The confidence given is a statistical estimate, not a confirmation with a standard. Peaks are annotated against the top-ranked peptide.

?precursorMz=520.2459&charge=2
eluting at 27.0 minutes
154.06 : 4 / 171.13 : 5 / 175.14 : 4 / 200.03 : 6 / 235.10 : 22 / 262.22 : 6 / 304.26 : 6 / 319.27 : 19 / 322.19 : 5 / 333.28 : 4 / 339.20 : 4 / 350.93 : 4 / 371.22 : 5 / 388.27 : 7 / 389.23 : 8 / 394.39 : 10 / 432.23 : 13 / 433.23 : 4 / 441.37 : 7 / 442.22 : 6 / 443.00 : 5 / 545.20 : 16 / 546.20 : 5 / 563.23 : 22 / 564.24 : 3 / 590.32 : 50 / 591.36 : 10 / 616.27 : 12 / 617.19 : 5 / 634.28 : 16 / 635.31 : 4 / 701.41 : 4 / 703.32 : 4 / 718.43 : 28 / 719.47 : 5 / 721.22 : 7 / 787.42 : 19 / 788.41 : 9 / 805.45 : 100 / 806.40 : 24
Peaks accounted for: 175.14 (y1); 262.22 (y2); 319.27 (y3); 590.32 (y6); 718.43 (y7); 805.45 (y8); 235.10 (b2); 322.19 (b3); 563.23 (b5); 634.28 (b6); 721.22 (b7); 388.27 (y4-H2O); 389.23 (y4-NH3); 701.41 (y7-NH3); 787.42 (y8-H2O); 394.39 (y8-H2O++); 304.26 (b3-H2O); 432.23 (b4-H2O); 545.20 (b5-H2O); 616.27 (b6-H2O); 703.32 (b7-H2O); 564.24 (b5 iso1); 591.36 (y6 iso1); 635.31 (b6 iso1); 719.47 (y7 iso1); 806.40 (y8 iso1)
Peptide candidates: {"SM(ox)SQLASGSR": "confident, 99%"}
Mods: oxidation on M2
Calculated mass: 1038.4764 Da
Mass error: +0.8 ppm
Intensity explained: 85%
Cleavages seen: 8 of 9
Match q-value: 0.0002
Residues the ladder does not order: S1-M2

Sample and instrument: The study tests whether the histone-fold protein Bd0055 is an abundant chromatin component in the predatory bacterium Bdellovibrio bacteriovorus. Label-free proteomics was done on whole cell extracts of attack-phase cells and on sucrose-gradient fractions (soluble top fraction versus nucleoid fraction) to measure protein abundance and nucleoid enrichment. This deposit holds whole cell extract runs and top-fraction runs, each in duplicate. Proteins were proteolysed with trypsin. Fragmentation by CID. Fragment masses are of low resolution, good to about 0.5 m/z.